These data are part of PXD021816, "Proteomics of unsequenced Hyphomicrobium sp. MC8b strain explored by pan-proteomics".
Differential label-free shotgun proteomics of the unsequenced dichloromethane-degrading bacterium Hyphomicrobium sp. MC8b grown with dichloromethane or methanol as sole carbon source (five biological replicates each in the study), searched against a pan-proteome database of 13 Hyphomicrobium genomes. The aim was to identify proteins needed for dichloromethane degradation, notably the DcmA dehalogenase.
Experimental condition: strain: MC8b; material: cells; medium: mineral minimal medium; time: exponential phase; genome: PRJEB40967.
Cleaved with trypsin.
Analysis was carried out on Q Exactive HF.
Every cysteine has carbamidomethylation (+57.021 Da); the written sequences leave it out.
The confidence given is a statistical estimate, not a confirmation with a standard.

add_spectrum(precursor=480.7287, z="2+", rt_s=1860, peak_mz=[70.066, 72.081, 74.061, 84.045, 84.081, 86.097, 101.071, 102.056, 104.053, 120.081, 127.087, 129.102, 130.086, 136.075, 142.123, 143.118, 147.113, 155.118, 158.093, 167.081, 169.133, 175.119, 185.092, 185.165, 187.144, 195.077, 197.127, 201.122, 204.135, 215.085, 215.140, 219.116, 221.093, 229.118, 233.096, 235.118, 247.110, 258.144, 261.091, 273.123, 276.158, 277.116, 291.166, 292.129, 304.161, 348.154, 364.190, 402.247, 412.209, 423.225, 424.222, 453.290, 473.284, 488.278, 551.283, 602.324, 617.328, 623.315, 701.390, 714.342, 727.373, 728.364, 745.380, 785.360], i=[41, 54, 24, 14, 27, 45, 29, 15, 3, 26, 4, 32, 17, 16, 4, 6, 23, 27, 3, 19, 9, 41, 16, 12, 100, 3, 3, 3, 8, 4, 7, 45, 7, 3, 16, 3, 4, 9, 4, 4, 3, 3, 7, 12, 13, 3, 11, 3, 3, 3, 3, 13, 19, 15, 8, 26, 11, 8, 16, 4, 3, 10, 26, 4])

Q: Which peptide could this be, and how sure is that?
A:
* M(ox)VYGAFEK | 98%

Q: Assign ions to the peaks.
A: y1 (147.113), y2 (276.158), y3 (423.225), y5 (551.283), y6 (714.342), b2 (247.110), y1-H2O (129.102), y1-NH3 (130.086), y2-H2O (258.144), a2 (219.116), int YGA (292.129), int AFE (348.154), imm. V (72.081), imm. E-H2O (84.045), imm. K-NH3 (84.081), imm. E (102.056), imm. M (104.053), imm. F (120.081), imm. Y (136.075)
Probably co-isolated: EMVEANLR (2+, m/z 481.24): y1 (175.119), b2 (261.091), y3 (402.247), y4 (473.284), y5 (602.324), y6 (701.390)